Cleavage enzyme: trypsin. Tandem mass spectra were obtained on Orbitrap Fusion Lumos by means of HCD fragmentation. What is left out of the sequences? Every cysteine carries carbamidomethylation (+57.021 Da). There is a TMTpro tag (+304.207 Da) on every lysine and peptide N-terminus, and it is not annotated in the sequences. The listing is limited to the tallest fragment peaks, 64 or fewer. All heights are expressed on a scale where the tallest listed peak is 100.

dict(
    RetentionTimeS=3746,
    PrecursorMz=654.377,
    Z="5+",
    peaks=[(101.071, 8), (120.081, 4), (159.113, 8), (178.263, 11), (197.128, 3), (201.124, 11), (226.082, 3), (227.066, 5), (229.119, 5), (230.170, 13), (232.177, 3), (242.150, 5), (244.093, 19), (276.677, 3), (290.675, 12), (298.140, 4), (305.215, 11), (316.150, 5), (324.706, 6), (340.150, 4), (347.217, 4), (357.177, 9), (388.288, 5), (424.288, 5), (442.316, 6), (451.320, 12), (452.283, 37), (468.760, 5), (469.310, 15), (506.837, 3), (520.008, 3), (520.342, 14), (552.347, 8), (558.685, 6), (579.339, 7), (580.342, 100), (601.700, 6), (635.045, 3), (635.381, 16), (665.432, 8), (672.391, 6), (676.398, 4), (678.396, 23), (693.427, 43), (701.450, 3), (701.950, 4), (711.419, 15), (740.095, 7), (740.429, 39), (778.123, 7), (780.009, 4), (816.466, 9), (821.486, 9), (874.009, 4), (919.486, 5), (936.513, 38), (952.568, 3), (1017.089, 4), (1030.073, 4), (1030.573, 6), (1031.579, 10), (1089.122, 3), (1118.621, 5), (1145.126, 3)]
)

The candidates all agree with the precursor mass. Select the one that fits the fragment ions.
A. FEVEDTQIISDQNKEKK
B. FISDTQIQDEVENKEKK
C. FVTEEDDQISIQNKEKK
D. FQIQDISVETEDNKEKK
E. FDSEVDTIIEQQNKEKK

FQIQDISVETEDNKEKK (D).

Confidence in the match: high
Interpreted peaks:
imm Q 101.07
imm F 120.08
internal IS 201.12
internal DI 229.12
internal QI 242.15
internal QD 244.09
internal DIS-H2O 298.14
intact tag 305.22
internal DIS 316.15
internal IQD 357.18
a1 424.29
y2++ 442.32
y1 451.32
b1 452.28
y3++ 506.84
y5+++ 520.34
a2 552.35
y6+++ 558.69
b2 580.34
y7+++ 601.70
y8+++ 635.38
a3 665.43
b3-NH3 676.40
y9+++ 678.40
b3 693.43
y10+++ 711.42
y11+++ 740.43
y12+++ 778.12
y5++ 780.01
y13+++ 816.47
b4 821.49
b5-NH3 919.49
b5 936.51
y8++ 952.57
y9++ 1017.09
b6-H2O 1031.58
b7-H2O 1118.62